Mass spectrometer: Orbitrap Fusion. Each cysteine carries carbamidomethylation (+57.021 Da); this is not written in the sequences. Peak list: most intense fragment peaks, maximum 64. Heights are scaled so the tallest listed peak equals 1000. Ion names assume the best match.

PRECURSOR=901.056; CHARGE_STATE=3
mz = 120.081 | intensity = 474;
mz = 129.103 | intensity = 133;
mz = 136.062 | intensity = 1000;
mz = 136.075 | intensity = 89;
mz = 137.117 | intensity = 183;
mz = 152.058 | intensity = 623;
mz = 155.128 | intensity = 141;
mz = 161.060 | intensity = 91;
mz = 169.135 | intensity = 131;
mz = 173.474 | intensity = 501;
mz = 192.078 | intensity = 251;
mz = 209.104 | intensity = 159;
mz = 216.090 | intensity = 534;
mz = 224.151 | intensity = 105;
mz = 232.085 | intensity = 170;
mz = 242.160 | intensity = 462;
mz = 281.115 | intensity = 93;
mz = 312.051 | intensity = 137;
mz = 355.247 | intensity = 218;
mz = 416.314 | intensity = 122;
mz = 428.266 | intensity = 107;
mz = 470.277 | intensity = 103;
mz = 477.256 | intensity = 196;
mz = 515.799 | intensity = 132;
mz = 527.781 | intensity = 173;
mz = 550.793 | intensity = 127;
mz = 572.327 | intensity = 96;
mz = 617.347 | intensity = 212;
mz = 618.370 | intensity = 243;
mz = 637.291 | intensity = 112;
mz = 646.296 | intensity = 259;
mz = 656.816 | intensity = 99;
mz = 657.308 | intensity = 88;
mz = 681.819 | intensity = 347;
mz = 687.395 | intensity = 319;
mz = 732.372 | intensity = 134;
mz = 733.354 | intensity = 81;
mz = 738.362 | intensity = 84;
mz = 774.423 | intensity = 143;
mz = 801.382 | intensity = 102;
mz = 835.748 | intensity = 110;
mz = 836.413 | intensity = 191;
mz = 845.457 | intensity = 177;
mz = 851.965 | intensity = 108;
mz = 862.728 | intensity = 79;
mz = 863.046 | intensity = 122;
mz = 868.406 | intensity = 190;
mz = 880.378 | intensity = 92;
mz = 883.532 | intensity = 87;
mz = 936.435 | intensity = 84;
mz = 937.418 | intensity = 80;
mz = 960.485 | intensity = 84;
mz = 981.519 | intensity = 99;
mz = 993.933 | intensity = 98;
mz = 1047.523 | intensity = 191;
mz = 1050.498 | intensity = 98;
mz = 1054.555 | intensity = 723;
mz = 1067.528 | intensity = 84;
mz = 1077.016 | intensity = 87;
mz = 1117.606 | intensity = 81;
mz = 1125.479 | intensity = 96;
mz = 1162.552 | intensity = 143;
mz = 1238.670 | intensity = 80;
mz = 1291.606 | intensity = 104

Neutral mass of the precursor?
The m/z less the proton mass (1.00728), all multiplied by 3, is 2700.146 Da.

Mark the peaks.
155.13 (y1), 242.16 (y2), 355.25 (y3), 470.28 (y4), 617.35 (y5), 732.37 (y6), 845.46 (y7), 960.49 (y8), 1047.52 (y9), 1162.55 (y10), 1291.61 (y11), 646.30 (y11^2+), 618.37 (b5), 981.52 (b8), 137.12 (y1-H2O), 224.15 (y2-H2O), 637.29 (y11-H2O^2+), 687.40 (b6-H3PO4), 883.53 (b8-H3PO4), 515.80 (b9-H3PO4^2+), 656.82 (b11-H3PO4^2+), 936.44 (b16-H3PO4^2+), 993.93 (b17-H3PO4^2+), 868.41 (p-H3PO4^3+), 416.31 (int LR(+10.01)K(+8.01)), 120.08 (immonium F), 657.31 (b11-H3PO4^2+ iso1)

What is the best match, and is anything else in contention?
SDLR(+10.01)K(+8.01)S(+79.97)PVFS(+79.97)DEDSDLDFDISK(+8.01), probable; alternatively S(+79.97)DLR(+10.01)K(+8.01)SPVFS(+79.97)DEDSDLDFDISK(+8.01), unlikely
Too few site-determining ions to place the modification firmly.